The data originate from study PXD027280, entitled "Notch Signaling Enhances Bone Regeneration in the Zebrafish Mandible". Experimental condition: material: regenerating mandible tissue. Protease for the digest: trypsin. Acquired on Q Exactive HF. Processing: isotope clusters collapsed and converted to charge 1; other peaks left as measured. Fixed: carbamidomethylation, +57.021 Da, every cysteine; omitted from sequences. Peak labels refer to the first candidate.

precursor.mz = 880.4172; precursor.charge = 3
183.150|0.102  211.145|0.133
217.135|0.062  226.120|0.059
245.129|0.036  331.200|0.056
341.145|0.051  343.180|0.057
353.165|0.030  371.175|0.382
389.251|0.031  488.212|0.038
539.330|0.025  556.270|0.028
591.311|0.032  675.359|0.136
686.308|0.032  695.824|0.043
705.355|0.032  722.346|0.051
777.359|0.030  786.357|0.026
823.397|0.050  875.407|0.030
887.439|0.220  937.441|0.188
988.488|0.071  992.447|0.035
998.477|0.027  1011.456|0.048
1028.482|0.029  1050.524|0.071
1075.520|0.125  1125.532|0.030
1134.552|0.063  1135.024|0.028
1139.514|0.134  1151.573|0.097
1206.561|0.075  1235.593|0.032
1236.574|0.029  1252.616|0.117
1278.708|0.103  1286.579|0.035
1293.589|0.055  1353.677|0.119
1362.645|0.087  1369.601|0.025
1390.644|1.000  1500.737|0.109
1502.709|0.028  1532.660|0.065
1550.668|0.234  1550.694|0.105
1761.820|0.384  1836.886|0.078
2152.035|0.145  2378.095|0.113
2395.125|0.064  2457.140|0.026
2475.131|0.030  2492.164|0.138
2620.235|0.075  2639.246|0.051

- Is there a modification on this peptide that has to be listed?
  No modification to report.

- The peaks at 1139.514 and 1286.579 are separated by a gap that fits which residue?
  Observed difference: 147.065. Matching residue: phenylalanine (F). Residue mass: 147.068.

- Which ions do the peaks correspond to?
  217.135 -> a2+; 245.129 -> b2+; 341.145 -> int PQD; 353.165 -> y6-NH3++; 389.251 -> y3+; 488.212 -> b4+; 591.311 -> y5+; 722.346 -> y6+; 786.357 -> b14-H2O++; 823.397 -> y7+; 937.441 -> y8+; 1011.456 -> b9+; 1050.524 -> y9+; 1125.532 -> y20-NH3++; 1134.552 -> y10-NH3+; 1139.514 -> b10+; 1151.573 -> y10+; 1235.593 -> y11-NH3+; 1252.616 -> y11+; 1286.579 -> b11+; 1353.677 -> y12+; 1500.737 -> y13+; 1836.886 -> y16+; 2152.035 -> y19+; 2378.095 -> y21-NH3+; 2395.125 -> y21+; 2475.131 -> b22-H2O+; 2492.164 -> y22+; 2639.246 -> prec+

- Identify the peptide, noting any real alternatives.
  FPQDSLDAHQFTTTINTMSDNKK
How sure: 99%

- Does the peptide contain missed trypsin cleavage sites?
  Yes; the enzyme missed 1, after K22.